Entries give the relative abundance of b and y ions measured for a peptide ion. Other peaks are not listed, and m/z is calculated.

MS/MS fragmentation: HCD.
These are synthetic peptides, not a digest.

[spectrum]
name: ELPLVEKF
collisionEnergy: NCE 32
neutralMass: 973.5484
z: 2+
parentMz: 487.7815
mass & height & label \\
166.086 & 530 & y1 \\
243.134 & 200 & b2 \\
294.181 & 320 & y2 \\
340.187 & 30 & b3 \\
366.718 & 1000 & y6++ \\
423.224 & 210 & y3 \\
453.271 & 20 & b4 \\
522.292 & 420 & y4 \\
635.376 & 320 & y5 \\
732.429 & 580 & y6 \\
809.477 & 50 & b7 \\

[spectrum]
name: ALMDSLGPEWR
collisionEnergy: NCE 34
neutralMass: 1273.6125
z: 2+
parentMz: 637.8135
mass & height & label \\
175.119 & 186 & y1 \\
185.128 & 426 & b2 \\
316.169 & 23 & b3 \\
361.198 & 346 & y2 \\
431.196 & 26 & b4 \\
518.228 & 20 & b5 \\
587.294 & 334 & y4 \\
644.315 & 1000 & y5 \\
757.399 & 288 & y6 \\
844.431 & 601 & y7 \\
959.458 & 734 & y8 \\
1090.499 & 615 & y9 \\

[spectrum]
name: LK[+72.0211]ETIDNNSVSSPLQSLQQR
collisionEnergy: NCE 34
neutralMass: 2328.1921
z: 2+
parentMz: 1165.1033
mass & height & label \\
175.119 & 489 & y1 \\
303.178 & 245 & y2 \\
314.207 & 1000 & b2 \\
431.236 & 334 & y3 \\
443.250 & 477 & b3 \\
544.298 & 182 & b4 \\
631.352 & 584 & y5 \\
657.382 & 60 & b5 \\
759.411 & 264 & y6 \\
969.548 & 797 & y8 \\
1056.580 & 532 & y9 \\
1143.612 & 957 & y10 \\
1242.680 & 198 & y11 \\
1329.712 & 250 & y12 \\
1443.755 & 161 & y13 \\
1557.798 & 211 & y14 \\
1672.825 & 271 & y15 \\

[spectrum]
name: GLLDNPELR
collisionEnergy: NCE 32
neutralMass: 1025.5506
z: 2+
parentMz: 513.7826
mass & height & label \\
171.113 & 230 & b2 \\
175.119 & 90 & y1 \\
257.653 & 40 & y4++ \\
284.197 & 60 & b3 \\
288.203 & 210 & y2 \\
314.674 & 30 & y5++ \\
399.224 & 40 & b4 \\
428.730 & 30 & y7++ \\
513.267 & 60 & b5 \\
628.341 & 680 & y5 \\
743.368 & 1000 & y6 \\
856.452 & 630 & y7 \\

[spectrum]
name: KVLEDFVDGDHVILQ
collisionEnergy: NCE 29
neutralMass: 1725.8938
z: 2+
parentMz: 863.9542
mass & height & label \\
147.076 & 200 & y1 \\
228.171 & 60 & b2 \\
260.160 & 190 & y2 \\
341.255 & 50 & b3 \\
373.245 & 40 & y3 \\
470.297 & 30 & b4 \\
472.313 & 20 & y4 \\
585.324 & 70 & b5 \\
609.372 & 30 & y5 \\
628.301 & 1000 & b11++ \\
677.836 & 740 & b12++ \\
732.393 & 40 & b6 \\
734.378 & 510 & b13++ \\
750.372 & 20 & y13++ \\
781.420 & 50 & y7 \\
790.920 & 210 & b14++ \\
831.461 & 50 & b7 \\
896.447 & 40 & y8 \\
946.488 & 70 & b8 \\
995.516 & 30 & y9 \\
1118.536 & 130 & b10 \\
1142.584 & 30 & y10 \\
1255.595 & 70 & b11 \\
1257.611 & 30 & y11 \\
1354.664 & 70 & b12 \\
1386.654 & 20 & y12 \\
1467.748 & 20 & b13 \\
1499.738 & 30 & y13 \\

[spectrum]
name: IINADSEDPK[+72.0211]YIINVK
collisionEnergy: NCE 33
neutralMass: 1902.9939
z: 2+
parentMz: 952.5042
mass & height & label \\
147.113 & 605 & y1 \\
227.175 & 478 & b2 \\
246.181 & 116 & y2 \\
341.218 & 413 & b3 \\
360.224 & 474 & y3 \\
473.308 & 594 & y4 \\
527.282 & 115 & b5 \\
586.392 & 228 & y5 \\
743.357 & 660 & b7 \\
749.456 & 297 & y6 \\
1046.625 & 1000 & y8 \\
1377.726 & 236 & y11 \\
1492.753 & 235 & y12 \\

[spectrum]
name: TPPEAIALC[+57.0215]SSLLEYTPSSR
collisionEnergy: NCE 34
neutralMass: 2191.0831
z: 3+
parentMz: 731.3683
mass & height & label \\
175.119 & 859 & y1 \\
199.108 & 230 & b2 \\
446.236 & 748 & y4 \\
547.283 & 445 & y5 \\
609.324 & 232 & b6 \\
680.361 & 347 & b7 \\
710.347 & 976 & y6 \\
793.445 & 536 & b8 \\
839.389 & 1000 & y7 \\
952.473 & 885 & y8 \\
953.476 & 322 & b9 \\
1065.557 & 115 & y9 \\
1152.589 & 132 & y10 \\
1239.622 & 92 & y11 \\

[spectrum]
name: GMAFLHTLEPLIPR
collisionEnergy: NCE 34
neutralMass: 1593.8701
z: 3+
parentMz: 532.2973
mass & height & label \\
175.119 & 129 & y1 \\
189.069 & 323 & b2 \\
260.106 & 82 & b3 \\
272.172 & 335 & y2 \\
298.200 & 211 & y5++ \\
385.256 & 233 & y3 \\
407.175 & 9 & b4 \\
498.340 & 227 & y4 \\
538.317 & 169 & y9++ \\
549.276 & 9 & b10++ \\
594.859 & 22 & y10++ \\
595.393 & 1000 & y5 \\
657.318 & 23 & b6 \\
668.393 & 24 & y11++ \\
703.911 & 94 & y12++ \\
724.435 & 202 & y6 \\
758.365 & 40 & b7 \\
837.519 & 277 & y7 \\
871.449 & 28 & b8 \\
938.567 & 523 & y8 \\
1000.492 & 60 & b9 \\
1075.626 & 173 & y9 \\
1188.710 & 29 & y10 \\

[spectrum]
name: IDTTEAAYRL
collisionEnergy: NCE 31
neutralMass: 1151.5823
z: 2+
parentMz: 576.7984
mass & height & label \\
132.102 & 412 & y1 \\
229.118 & 824 & b2 \\
288.203 & 177 & y2 \\
330.166 & 235 & b3 \\
451.266 & 177 & y3 \\
511.251 & 294 & b9++ \\
522.303 & 471 & y4 \\
593.341 & 1000 & y5 \\
722.383 & 824 & y6 \\
823.431 & 647 & y7 \\
924.479 & 765 & y8 \\
1021.495 & 235 & b9 \\
1039.505 & 588 & y9 \\

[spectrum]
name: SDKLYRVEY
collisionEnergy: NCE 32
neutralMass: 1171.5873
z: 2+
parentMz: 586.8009
mass & height & label \\
182.081 & 130 & y1 \\
203.066 & 60 & b2 \\
311.124 & 20 & y2 \\
331.161 & 60 & b3 \\
382.208 & 50 & b6++ \\
431.743 & 20 & b7++ \\
444.245 & 200 & b4 \\
485.771 & 220 & y7++ \\
496.264 & 100 & b8++ \\
543.285 & 20 & y8++ \\
566.293 & 220 & y4 \\
729.357 & 940 & y5 \\
763.410 & 60 & b6 \\
842.441 & 1000 & y6 \\
970.536 & 150 & y7 \\
991.521 & 50 & b8 \\

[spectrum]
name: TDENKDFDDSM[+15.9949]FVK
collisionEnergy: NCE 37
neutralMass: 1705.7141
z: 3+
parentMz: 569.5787
mass & height & label \\
147.113 & 766 & y1 \\
197.128 & 21 & y3++ \\
217.082 & 1000 & b2 \\
246.181 & 458 & y2 \\
346.124 & 53 & b3 \\
393.250 & 404 & y3 \\
460.167 & 21 & b4 \\
483.196 & 21 & b8++ \\
540.285 & 128 & y4 \\
540.709 & 32 & b9++ \\
584.225 & 106 & b10++ \\
588.262 & 64 & b5 \\
624.284 & 128 & y10++ \\
627.317 & 351 & y5 \\
681.306 & 43 & y11++ \\
703.289 & 192 & b6 \\
742.344 & 287 & y6 \\
745.827 & 21 & y12++ \\
803.341 & 64 & y13++ \\
850.358 & 21 & b7 \\
857.371 & 245 & y7 \\
965.385 & 11 & b8 \\
1004.439 & 202 & y8 \\
1119.466 & 234 & y9 \\
1247.561 & 32 & y10 \\